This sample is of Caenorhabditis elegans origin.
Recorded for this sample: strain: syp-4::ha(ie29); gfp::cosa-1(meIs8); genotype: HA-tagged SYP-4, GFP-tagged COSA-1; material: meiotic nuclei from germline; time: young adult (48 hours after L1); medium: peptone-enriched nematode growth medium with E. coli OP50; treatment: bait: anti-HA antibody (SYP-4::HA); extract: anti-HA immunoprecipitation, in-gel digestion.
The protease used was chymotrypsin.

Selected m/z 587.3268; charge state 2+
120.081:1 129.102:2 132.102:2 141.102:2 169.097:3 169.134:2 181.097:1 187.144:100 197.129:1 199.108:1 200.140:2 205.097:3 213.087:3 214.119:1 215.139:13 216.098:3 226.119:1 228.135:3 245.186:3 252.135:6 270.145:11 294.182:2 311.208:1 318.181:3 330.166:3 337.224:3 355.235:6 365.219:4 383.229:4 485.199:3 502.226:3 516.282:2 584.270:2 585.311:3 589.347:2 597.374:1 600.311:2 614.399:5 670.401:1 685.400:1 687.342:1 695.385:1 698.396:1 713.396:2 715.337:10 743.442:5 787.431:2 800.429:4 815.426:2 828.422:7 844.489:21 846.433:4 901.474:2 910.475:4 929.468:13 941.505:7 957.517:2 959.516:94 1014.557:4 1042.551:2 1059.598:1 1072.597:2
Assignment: TIDTERVNLL, 0.99
PTMs: none
Elemental formula: C50H88N14O18
Monoisotopic mass: 1172.6401 Da
Intensity explained: 72%
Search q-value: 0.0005
Taxon: Caenorhabditis elegans
Precursor neutral mass: 1172.639 Da
Peptide ends: one end was not made by the enzyme
Order not fixed by the main ion series: R6-V7
Marked peaks: 132.10 y1, 245.19 y2, 614.40 y5, 743.44 y6, 844.49 y7, 959.52 y8, 1072.60 y9, 215.14 b2, 330.17 b3, 815.43 b7, 929.47 b8, 1042.55 b9, 597.37 y5-17, 941.51 y8-18, 197.13 b2-18, 187.14 a2, 787.43 a7, 901.47 a8, 1014.56 a9, 200.14 NL-28 internal, 214.12 VN internal, 228.14 NL internal, 502.23 DTER internal